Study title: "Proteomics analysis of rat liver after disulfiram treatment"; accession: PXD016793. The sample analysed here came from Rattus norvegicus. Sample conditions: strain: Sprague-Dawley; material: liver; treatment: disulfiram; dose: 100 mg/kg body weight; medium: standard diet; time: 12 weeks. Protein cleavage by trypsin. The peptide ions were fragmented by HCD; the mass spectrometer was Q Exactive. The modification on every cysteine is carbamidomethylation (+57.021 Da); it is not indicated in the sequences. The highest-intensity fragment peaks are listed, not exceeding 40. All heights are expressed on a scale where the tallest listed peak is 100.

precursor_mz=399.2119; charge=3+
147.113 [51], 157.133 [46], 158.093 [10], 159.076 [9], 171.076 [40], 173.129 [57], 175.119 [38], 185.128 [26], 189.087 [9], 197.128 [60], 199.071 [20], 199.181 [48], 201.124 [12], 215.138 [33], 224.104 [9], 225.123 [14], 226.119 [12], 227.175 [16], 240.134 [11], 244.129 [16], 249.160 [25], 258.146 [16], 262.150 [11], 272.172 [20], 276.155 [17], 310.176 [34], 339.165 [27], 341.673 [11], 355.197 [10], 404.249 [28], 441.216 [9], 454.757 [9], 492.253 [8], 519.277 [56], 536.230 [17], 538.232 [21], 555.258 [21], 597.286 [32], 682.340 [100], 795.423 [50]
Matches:
* ESALLYDKEK: firm, 99%
Modifications: none | Formula: C53H86N12O19 | Calculated mass: 1194.6132 Da | Share of listed intensity explained: 36% | Taxon: Rattus norvegicus | Precursor neutral mass: 1194.614 Da | Order not fixed by the main ion series: E1-A3
Assignments:
147.11 → y1
189.09 → a2
199.07 → b2-H2O
258.15 → y2-H2O
276.16 → y2
341.67 → y5^2+
404.25 → y3
454.76 → y7^2+
519.28 → y4
536.23 → int YDKE
682.34 → y5
795.42 → y6